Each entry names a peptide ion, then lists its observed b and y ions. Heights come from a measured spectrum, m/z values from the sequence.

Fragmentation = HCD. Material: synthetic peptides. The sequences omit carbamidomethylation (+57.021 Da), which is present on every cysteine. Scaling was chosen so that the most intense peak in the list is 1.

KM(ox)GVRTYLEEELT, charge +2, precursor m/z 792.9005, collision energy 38
"612.308","1.00" b10^2
"547.787","0.93" b9^2
"120.066","0.77" y1
"233.150","0.69" y2
"676.829","0.44" b11^2
"483.266","0.40" b8^2
"1223.609","0.40" b10
"426.723","0.40" b7^2
"965.524","0.39" b8
"1094.566","0.35" b9
"852.440","0.24" b7
"1352.651","0.23" b11
"1309.663","0.17" y11
"276.138","0.16" b2
"733.361","0.12" y6
"733.371","0.12" b12^2
"588.329","0.09" b5
"689.376","0.07" b6

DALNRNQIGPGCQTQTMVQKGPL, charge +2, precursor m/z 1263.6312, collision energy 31
"925.485","1.00" b8
"1149.557","0.69" b21^2
"414.271","0.64" y4
"982.506","0.46" b9
"542.330","0.30" y5
"1206.118","0.30" y22^2
"812.401","0.26" b7
"641.398","0.13" y6
"877.916","0.12" b16^2
"229.155","0.11" y2
"684.342","0.11" b6
"1198.084","0.10" b22^2
"570.299","0.09" b5
"873.486","0.09" y8
"286.176","0.08" y3
"992.970","0.08" b18^2
"943.436","0.08" b17^2
"1056.999","0.07" b19^2
"772.439","0.07" y7
"1121.047","0.06" b20^2
"1102.593","0.05" y10
"1114.057","0.05" y20^2
"1136.581","0.05" b11
"1170.599","0.04" y21^2
"1296.611","0.04" b12
"1001.545","0.04" y9
"827.392","0.03" b15^2
"1424.670","0.03" b13
"763.362","0.03" b14^2
"1544.756","0.02" y14
"1601.777","0.02" y15
"1079.559","0.02" b10
"978.985","0.02" y18^2

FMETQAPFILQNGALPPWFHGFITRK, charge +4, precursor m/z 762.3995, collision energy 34
"693.378","1.00" y11^2
"1385.748","0.17" y11
"644.851","0.15" y10^2
"858.494","0.11" y7
"708.302","0.10" b6
"1288.695","0.10" y10
"721.436","0.10" y6
"279.116","0.08" b2
"749.919","0.08" y12^2
"952.423","0.08" b8
"147.113","0.07" y1
"1005.563","0.07" y8
"1065.507","0.07" b9
"408.159","0.05" b3
"813.949","0.05" y14^2
"1191.642","0.04" y9
"462.587","0.04" y11^3
"429.751","0.03" y7^2
"870.970","0.03" y15^2
"404.262","0.03" y3
"880.480","0.03" y23^3
"637.265","0.02" b5
"517.346","0.02" y4
"661.363","0.02" y17^3
"596.325","0.02" y9^2

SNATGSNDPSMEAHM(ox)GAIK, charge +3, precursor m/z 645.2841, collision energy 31
"202.082","1.00" b2
"594.281","0.73" y11^2
"780.843","0.71" y15^2
"831.367","0.44" y16^2
"1187.555","0.35" y11
"273.119","0.34" b3
"752.332","0.23" y14^2
"866.885","0.21" y17^2
"743.387","0.13" y7
"147.113","0.13" y1
"672.350","0.13" y6
"872.429","0.12" y8
"708.816","0.12" y13^2
"651.794","0.12" y12^2
"1090.502","0.09" y10
"1003.470","0.09" y9
"535.291","0.08" y5
"388.255","0.08" y4
"545.755","0.06" y10^2
"260.197","0.05" y2
"1302.582","0.05" y12

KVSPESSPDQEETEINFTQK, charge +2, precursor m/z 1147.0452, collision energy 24
"989.947","1.00" y17^2
"1033.464","0.96" y18^2
"927.442","0.78" b9
"637.330","0.70" y5
"715.362","0.62" b7
"1366.649","0.57" y11
"1578.728","0.54" y13
"376.219","0.39" y3
"315.203","0.36" b3
"541.298","0.35" b5
"1656.760","0.34" b15
"275.171","0.33" y2
"750.414","0.31" y6
"523.287","0.29" y4
"1109.547","0.23" y9
"980.505","0.23" y8
"1184.543","0.23" b11
"628.330","0.21" b6
"1752.792","0.21" y15
"959.439","0.19" b17^2
"1082.998","0.19" y19^2
"1917.871","0.18" b17
"1543.676","0.17" b14
"1978.888","0.17" y17
"1665.760","0.16" y14
"1770.803","0.15" b16
"1073.992","0.14" b19^2
"1313.586","0.13" b12
"1414.633","0.09" b13
"147.113","0.09" y1
"1009.963","0.08" b18^2
"879.457","0.08" y7
"1055.500","0.08" b10
"1238.590","0.07" y10
"228.171","0.07" b2